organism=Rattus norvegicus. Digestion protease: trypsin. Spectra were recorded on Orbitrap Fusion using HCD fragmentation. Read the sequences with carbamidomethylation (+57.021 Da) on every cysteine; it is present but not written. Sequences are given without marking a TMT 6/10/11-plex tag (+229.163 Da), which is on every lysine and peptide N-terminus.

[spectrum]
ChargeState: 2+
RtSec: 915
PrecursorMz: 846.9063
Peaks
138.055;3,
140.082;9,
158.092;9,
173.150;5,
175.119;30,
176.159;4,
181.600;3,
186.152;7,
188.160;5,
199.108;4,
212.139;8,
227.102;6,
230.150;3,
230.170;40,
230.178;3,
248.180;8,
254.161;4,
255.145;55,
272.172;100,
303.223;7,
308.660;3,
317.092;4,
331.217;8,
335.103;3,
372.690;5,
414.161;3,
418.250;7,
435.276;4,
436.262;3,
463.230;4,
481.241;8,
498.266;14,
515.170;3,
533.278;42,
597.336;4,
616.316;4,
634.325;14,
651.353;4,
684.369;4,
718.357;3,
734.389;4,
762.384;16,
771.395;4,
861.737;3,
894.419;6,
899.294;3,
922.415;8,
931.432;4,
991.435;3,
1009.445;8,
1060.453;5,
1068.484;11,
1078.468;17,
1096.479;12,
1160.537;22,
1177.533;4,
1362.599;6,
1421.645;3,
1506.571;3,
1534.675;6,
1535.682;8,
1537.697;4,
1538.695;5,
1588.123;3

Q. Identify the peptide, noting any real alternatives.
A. TSDTQCSSVPEPR, almost certain

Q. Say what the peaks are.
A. 272.172 y(2); 255.145 y(2)-17; 533.278 b(3); 230.170 whole tag; 175.119 y(1); 1160.537 y(10); 1078.468 b(8)-18; 762.384 b(5); 634.325 b(4); 498.266 y(4); 1096.479 b(8); 1068.484 a(8); 158.092 y(1)-17; 481.241 y(4)-17; 331.217 b(1); 1009.445 b(7); 922.415 b(6); 303.223 a(1); 418.250 b(2); 894.419 a(6); 1362.599 y(12); 227.102 internal PE; 734.389 a(5); 254.161 y(2)-18; 1177.533 b(9)-18; 684.369 y(6); 616.316 b(4)-18; 931.432 y(8); 597.336 y(5); 317.092 internal CSS-18; 771.395 y(7); 199.108 internal PE-28; 1421.645 b(11); 335.103 internal CSS; 991.435 b(7)-18

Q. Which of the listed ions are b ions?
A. b1, b2, b3, b4, b5, b6, b7, b8 and b11.

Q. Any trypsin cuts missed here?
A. It has none.